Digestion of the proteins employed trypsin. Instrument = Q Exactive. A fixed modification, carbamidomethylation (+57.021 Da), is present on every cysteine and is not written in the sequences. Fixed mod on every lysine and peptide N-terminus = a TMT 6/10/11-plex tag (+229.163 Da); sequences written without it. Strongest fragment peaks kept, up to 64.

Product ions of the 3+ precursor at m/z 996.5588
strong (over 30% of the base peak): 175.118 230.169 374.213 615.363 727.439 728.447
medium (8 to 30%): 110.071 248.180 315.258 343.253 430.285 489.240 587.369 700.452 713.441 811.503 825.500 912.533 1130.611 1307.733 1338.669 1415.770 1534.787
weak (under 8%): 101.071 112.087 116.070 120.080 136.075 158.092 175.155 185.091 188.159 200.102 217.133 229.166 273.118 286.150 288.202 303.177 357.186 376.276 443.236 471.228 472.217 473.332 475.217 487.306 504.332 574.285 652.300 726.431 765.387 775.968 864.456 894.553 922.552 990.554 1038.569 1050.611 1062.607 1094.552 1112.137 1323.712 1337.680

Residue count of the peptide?
A total of 23 residues.

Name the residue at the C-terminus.
R = arginine.

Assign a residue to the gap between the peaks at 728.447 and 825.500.
The step is 97.053; proline (P) has residue mass 97.053 and matches it.

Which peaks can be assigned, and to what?
y1 = 175.118 | y2 = 303.177 | y3 = 374.213 | y4 = 489.240 | y5 = 652.300 | y6 = 765.387 | y7 = 864.456 | y9 = 1094.552 | y11 = 1338.669 | y13 = 1534.787 | y16^2+ = 1038.569 | y18^2+ = 1130.611 | b1 = 343.253 | b2 = 430.285 | b3 = 487.306 | b4 = 615.363 | b5 = 728.447 | b6 = 825.500 | b7 = 912.533 | b10^2+ = 727.439 | b11^2+ = 775.968 | b16^2+ = 1062.607 | b17^2+ = 1112.137 | b20^2+ = 1307.733 | y1-NH3 = 158.092 | y2-NH3 = 286.150 | y3-NH3 = 357.186 | y4-H2O = 471.228 | y4-NH3 = 472.217 | a1 = 315.258 | a4 = 587.369 | a5 = 700.452 | precursor-H2O^3+ = 990.554 | int(PS) = 185.091 | int(AQ) = 200.102 | int(SGQ) = 273.118 | int(PFTE) = 475.217 | int(PFTEV) = 574.285 | int(PSPSK) = 726.431 | imm. Q = 101.071 | imm. R-NH3 = 112.087 | imm. F = 120.080 | imm. Y = 136.075 | tag ion = 230.169

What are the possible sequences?
LSGQLPSPSKPVPFTEVLYN(deam)AQR
How sure: 99%

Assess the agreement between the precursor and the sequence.
With a calculated m/z of 996.5584, the error comes to +0.4 ppm.

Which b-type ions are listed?
b1, b2, b3, b4, b5, b6, b7, b10, b11, b16, b17 and b20.

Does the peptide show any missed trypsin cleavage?
No missed sites.

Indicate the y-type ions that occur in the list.
y1, y2, y3, y4, y5, y6, y7, y9, y11, y13, y16 and y18.